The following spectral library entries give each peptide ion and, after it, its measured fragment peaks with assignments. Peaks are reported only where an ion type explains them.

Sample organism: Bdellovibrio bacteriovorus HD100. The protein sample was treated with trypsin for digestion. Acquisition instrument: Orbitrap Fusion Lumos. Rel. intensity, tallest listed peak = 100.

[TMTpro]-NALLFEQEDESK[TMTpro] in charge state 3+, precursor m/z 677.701
120.081	27 immonium F,
240.098	12 int EQ-18,
245.077	5 int ED,
249.123	5 int FE-28,
258.108	8 int EQ,
277.118	12 int FE,
305.214	5 intact tag,
355.125	3 int QED-18,
373.136	4 int QED,
390.202	2 int LFE,
405.177	4 int FEQ,
419.257	10 b1,
451.320	35 y1,
462.300	4 a2,
490.294	36 b2,
502.179	1 int EQED,
511.259	6 y6-18^2,
520.339	1 y2-18,
534.219	2 int FEQE,
538.352	43 y2,
575.382	8 a3,
603.378	77 b3,
649.383	9 y3-18,
667.394	19 y3,
688.467	6 a4,
699.437	2 b4-17,
716.462	100 b4,
764.410	3 y4-18,
782.420	32 y4,
835.537	5 a5,
863.530	25 b5,
893.445	4 y5-18,
911.465	14 y5,
964.580	2 a6,
992.573	20 b6,
1021.512	2 y6-18,
1022.498	2 y6-17,
1039.522	3 y6,
1120.639	3 b7,
1168.564	2 y7
Certainty: firm, 99%

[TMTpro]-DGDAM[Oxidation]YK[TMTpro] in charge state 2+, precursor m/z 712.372
305.215	12 intact tag,
420.242	9 b1,
451.320	15 y1,
592.291	20 b3,
614.381	8 y2,
663.327	6 b4,
680.372	100 prec-64^2,
697.421	6 y3-64,
746.365	5 b5-64,
768.454	8 y4-64,
940.504	12 y6-64,
1004.500	6 y6
Certainty: firm, 99%

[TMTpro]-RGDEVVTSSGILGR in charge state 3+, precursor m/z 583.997
175.118	22 y1,
215.113	11 y2-17,
232.140	5 y2,
317.185	100 b3^2,
328.196	13 y3-17,
345.224	10 y3,
381.706	64 b4^2,
431.240	38 b5^2,
458.305	6 y4,
480.774	29 b6^2,
515.327	19 y5,
531.299	9 b7^2,
531.799	10 b7^2 13C,
577.994	8 prec-18^3,
602.360	37 y6,
609.324	9 b9-18^2,
616.335	13 b3-17,
637.836	18 b10-18^2,
646.839	40 b10^2,
647.342	44 b10^2 13C,
689.391	52 y7,
790.438	75 y8,
844.446	17 b5-17,
861.472	11 b5,
889.508	24 y9,
890.514	24 y9 13C,
943.516	5 b6-17,
960.541	7 b6,
988.575	23 y10,
1117.619	30 y11,
1289.665	14 y13,
1292.673	9 b10
Certainty: firm, 99%

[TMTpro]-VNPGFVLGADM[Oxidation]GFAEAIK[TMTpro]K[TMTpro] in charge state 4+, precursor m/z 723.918
305.214	53 intact tag,
404.282	12 b1,
442.314	18 y2^2,
451.320	100 y1,
498.857	16 y3^2,
518.325	47 b2,
534.376	18 y4^2,
598.894	18 y5^2,
634.417	36 y6^2,
672.400	72 b4,
707.946	15 y7^2,
736.458	27 y8^2,
791.471	9 a5,
809.975	8 y9^2,
819.469	62 b5,
883.613	6 y2,
899.515	24 y12-64^2,
918.535	27 b6,
931.519	19 y12^2,
956.064	8 y13-64^2,
988.065	9 y13^2,
1031.618	15 b7
Certainty: firm, 99%

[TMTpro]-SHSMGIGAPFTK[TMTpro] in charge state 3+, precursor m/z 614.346
217.133	14 int PF-28,
245.128	6 int PF,
265.156	13 b2^2,
299.667	12 b3-18^2,
305.214	5 intact tag,
308.672	37 b3^2,
365.187	11 b4-18^2,
374.192	10 b4^2,
389.742	6 y4-18^2,
392.247	7 b1,
393.698	8 b5-18^2,
398.748	10 y4^2,
402.703	100 b5^2,
451.319	26 y1,
459.244	11 b6^2,
487.755	43 b7^2,
501.310	3 a2,
523.274	7 b8^2,
529.305	12 b2,
552.367	46 y2,
598.327	4 b3-18,
616.337	10 b3,
681.427	3 y3-18,
699.435	21 y3,
719.381	2 a4,
729.364	2 b4-18,
747.374	5 b4,
778.474	2 y4-18,
796.488	48 y4,
804.398	15 b5,
867.528	3 y5,
889.492	3 a6,
917.483	5 b6,
924.547	6 y6,
974.503	11 b7,
1017.544	5 a8,
1045.541	7 b8
Certainty: firm, 99%

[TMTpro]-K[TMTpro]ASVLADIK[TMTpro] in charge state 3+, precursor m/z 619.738
300.157	4 int LAD,
305.214	20 intact tag,
369.262	10 b1^2,
404.781	11 b2^2,
434.299	9 y1-17,
448.295	33 b3^2,
451.319	94 y1,
497.830	49 b4^2,
554.371	50 b5^2,
564.402	65 y2,
589.890	27 b6^2,
647.403	100 b7^2,
679.429	31 y3,
703.953	15 b8^2,
709.522	3 a1,
737.521	11 b1,
750.467	36 y4,
863.550	30 y5,
962.627	10 y6,
994.658	8 b4,
1049.653	13 y7,
1107.745	8 b5,
1120.689	14 y8,
1178.779	6 b6,
1293.806	22 b7
Certainty: firm, 99%